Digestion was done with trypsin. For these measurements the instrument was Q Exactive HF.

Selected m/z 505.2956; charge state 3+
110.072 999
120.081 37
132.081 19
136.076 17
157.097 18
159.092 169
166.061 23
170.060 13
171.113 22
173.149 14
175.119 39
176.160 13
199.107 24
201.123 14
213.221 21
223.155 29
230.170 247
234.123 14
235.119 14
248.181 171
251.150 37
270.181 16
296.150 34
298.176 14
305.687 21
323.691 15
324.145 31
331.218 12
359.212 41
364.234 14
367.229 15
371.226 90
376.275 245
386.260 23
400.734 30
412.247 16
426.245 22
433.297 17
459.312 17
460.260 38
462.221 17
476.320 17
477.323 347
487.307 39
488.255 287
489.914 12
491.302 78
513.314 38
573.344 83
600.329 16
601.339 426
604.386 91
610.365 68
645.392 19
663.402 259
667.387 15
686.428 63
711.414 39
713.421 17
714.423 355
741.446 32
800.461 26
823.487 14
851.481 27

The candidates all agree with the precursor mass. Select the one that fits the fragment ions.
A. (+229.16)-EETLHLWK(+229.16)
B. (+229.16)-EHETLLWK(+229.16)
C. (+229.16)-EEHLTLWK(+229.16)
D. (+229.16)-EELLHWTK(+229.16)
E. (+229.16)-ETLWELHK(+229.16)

Answer D: (+229.16)-EELLHWTK(+229.16).

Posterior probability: 99%
Peak assignments: 110.072 Imm-H, 159.092 Imm-W, 223.155 internal LH-CO, 230.170 tag ion, 251.150 internal LH, 296.150 internal HW-CO, 323.691 y(3)-NH3²⁺, 324.145 internal HW, 331.218 a(1), 359.212 b(1), 364.234 internal LLH, 376.275 y(1), 400.734 y(4)²⁺, 426.245 b(5)²⁺, 459.312 y(2)-H2O, 460.260 a(2), 477.323 y(2), 488.255 b(2), 573.344 a(3), 601.339 b(3), 645.392 y(3)-H2O, 663.402 y(3), 686.428 a(4), 714.423 b(4), 800.461 y(4), 823.487 a(5), 851.481 b(5)